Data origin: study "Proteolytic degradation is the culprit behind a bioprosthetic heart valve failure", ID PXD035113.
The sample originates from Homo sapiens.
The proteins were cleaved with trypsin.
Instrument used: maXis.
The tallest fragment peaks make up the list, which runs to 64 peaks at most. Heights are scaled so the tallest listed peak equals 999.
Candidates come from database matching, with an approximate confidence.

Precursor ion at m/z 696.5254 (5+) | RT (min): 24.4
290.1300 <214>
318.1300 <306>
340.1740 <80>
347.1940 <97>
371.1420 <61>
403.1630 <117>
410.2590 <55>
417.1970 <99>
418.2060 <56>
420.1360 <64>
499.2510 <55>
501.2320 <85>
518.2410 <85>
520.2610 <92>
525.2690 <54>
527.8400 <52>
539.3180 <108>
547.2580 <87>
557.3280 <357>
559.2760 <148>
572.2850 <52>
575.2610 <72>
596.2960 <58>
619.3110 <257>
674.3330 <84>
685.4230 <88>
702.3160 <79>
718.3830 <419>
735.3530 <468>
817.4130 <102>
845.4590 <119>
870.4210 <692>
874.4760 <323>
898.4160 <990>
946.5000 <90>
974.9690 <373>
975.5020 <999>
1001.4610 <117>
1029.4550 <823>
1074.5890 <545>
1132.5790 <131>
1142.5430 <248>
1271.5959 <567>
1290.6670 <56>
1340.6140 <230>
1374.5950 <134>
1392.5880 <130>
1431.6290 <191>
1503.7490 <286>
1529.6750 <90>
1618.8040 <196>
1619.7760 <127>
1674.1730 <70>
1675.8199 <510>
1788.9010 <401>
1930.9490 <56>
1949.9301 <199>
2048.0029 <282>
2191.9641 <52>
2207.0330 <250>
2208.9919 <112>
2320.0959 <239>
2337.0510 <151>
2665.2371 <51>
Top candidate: RPHETGGYMLEC[+57.0215]VC[+57.0215]LGN[+0.9840]GKGEWTC[+57.0215]KPIAEK (strong, 95%)
Molecular formula: C148H232N42O47S4; Mass error: -0.9 ppm; Explained intensity: 56%; Backbone bonds with an ion: 18 of 29; Protein's organism: Homo sapiens; Observed mass: 3477.591 Da
Peak assignments:
290.1300 <214> <?>
318.1300 <306> <?>
340.1740 <80> <?>
347.1940 <97> <y3>
371.1420 <61> <?>
403.1630 <117> <internal-LEC[+57.0215]>
410.2590 <55> <?>
417.1970 <99> <?>
418.2060 <56> <?>
420.1360 <64> <internal-C[+57.0215]VC[+57.0215]>
499.2510 <55> <?>
501.2320 <85> <?>
518.2410 <85> <?>
520.2610 <92> <b4>
525.2690 <54> <?>
527.8400 <52> <?>
539.3180 <108> <y5-H2O>
547.2580 <87> <?>
557.3280 <357> <y5>
559.2760 <148> <y15+++>
572.2850 <52> <?>
575.2610 <72> <?>
596.2960 <58> <?>
619.3110 <257> <?>
674.3330 <84> <?>
685.4230 <88> <y6>
702.3160 <79> <?>
718.3830 <419> <?>
735.3530 <468> <b7>
817.4130 <102> <?>
845.4590 <119> <y7>
870.4210 <692> <a8>
874.4760 <323> <?>
898.4160 <990> <b8>
946.5000 <90> <y8>
974.9690 <373> <y17++>
975.5020 <999> <?>
1001.4610 <117> <a9>
1029.4550 <823> <b9>
1074.5890 <545> <?>
1132.5790 <131> <y9>
1142.5430 <248> <b10>
1271.5959 <567> <b11>
1290.6670 <56> <?>
1340.6140 <230> <?>
1374.5950 <134> <?>
1392.5880 <130> <?>
1431.6290 <191> <b12>
1503.7490 <286> <y13>
1529.6750 <90> <?>
1618.8040 <196> <y14>
1619.7760 <127> <?>
1674.1730 <70> <?>
1675.8199 <510> <y15>
1788.9010 <401> <y16>
1930.9490 <56> <y17-H2O>
1949.9301 <199> <?>
2048.0029 <282> <y18>
2191.9641 <52> <?>
2207.0330 <250> <?>
2208.9919 <112> <?>
2320.0959 <239> <?>
2337.0510 <151> <y20>
2665.2371 <51> <?>